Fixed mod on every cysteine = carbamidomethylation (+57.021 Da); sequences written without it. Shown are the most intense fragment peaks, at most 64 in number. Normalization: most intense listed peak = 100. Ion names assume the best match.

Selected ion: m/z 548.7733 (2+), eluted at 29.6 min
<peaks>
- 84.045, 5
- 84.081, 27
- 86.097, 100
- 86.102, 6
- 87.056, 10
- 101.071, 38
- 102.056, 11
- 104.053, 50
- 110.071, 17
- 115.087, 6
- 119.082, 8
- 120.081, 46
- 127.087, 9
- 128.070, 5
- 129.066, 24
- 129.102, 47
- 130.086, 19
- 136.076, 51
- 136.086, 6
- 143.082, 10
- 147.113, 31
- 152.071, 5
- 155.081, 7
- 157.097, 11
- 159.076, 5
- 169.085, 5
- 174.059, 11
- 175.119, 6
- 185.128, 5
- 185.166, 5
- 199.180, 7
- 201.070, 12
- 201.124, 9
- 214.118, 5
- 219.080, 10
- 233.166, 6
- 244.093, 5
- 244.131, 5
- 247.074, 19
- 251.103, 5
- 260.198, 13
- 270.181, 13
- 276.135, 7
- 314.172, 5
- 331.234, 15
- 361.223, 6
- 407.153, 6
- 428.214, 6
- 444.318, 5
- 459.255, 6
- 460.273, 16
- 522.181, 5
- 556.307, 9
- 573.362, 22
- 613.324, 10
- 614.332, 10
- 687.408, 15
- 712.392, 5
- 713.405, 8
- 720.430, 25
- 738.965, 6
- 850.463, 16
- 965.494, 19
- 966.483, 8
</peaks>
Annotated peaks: 147.113 is y1 +K, 260.198 is y2 +L, 331.234 is y3 +A, 444.318 is y4 +L, 573.362 is y5 +E, 687.408 is y6 +N, 850.463 is y7 +Y, 965.494 is y8 +D, 247.074 is b2 +MD, 129.102 is y1-H2O, 130.086 is y1-NH3, 219.080 is a2, 185.128 is int. LA, 244.093 is int. NE, 314.172 is int. ELA, 407.153 is int. YNE, 428.214 is int. NELA, 522.181 is int. DYNE, 84.045 is immonium E-H2O, 84.081 is immonium K-NH3, 86.097 is immonium L/I, 87.056 is immonium N, 102.056 is immonium E, 104.053 is immonium M, 136.076 is immonium Y
Match: MDYNELALK 0.99
Calculated mass: 1095.5270 Da
Intensity explained: 56%
Cleavages seen: 8 of 8
From protein: Malic enzyme, NAD binding domain protein (ANACAC_02022, B0MEM7)
Location: 1-9
Precursor neutral mass: 1095.532 Da

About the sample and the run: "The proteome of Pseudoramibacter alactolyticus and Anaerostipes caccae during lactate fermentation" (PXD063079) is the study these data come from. The study covers Anaerostipes caccae and Pseudoramibacter alactolyticus. Sample conditions: material: cells; time: mid-exponential phase. Protein digestion was performed with trypsin. Tandem mass spectra were obtained on Q Exactive by means of HCD fragmentation.